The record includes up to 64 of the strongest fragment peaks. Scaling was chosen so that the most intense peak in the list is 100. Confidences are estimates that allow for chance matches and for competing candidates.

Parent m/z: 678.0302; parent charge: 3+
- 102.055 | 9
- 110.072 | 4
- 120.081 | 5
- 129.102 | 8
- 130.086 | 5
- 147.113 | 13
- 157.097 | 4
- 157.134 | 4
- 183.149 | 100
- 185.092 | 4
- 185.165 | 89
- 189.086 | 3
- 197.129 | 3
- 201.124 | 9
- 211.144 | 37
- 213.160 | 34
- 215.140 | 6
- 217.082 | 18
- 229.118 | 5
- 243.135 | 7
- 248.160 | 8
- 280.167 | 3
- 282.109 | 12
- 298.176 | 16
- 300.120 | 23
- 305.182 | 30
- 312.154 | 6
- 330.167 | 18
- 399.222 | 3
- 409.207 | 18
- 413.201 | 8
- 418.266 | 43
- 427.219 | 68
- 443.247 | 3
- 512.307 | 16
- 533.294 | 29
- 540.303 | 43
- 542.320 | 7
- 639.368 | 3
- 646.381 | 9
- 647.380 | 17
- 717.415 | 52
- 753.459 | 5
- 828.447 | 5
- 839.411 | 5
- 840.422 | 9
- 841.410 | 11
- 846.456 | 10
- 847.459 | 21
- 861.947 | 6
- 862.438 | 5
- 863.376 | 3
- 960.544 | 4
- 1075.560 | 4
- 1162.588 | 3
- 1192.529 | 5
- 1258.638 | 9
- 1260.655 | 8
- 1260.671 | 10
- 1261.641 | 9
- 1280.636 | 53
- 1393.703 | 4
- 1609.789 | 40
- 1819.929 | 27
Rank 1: IVPISEIPSDLEAIDIGTK + a sodium ion in place of a proton (+21.982 Da) (site open) - highly likely, 90%
Taxon: Bacillus subtilis
Fragment assignments:
147.113,y1
248.160,y2
305.182,y3
418.266,y4
533.294,y5
646.381,y6
717.415,y7
846.456,y8
1280.636,y12
1609.789,y15
861.947,y16^2
1819.929,y17
213.160,b2
639.368,b6
129.102,y1-H2O
130.086,y1-NH3
201.124,y4-NH3^2
828.447,y8-H2O
185.165,a2
157.097,internal PS-CO
183.149,internal PI-CO
185.092,internal PS
189.086,internal SE-CO
197.129,internal VP
211.144,internal PI
215.140,internal EI-CO
217.082,internal SE
229.118,internal ID
243.135,internal EI
280.167,internal PIS-H2O
298.176,internal PIS
312.154,internal ISE-H2O
330.167,internal ISE
399.222,internal IDIG
427.219,internal PISE
443.247,internal ISEI
540.303,internal PISEI
102.055,imm(E)

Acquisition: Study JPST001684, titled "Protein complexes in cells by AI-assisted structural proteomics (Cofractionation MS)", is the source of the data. Sample from Bacillus subtilis subsp. subtilis str. 168. Sample conditions: strain: 168. The digestion used trypsin. Instrument = Q Exactive.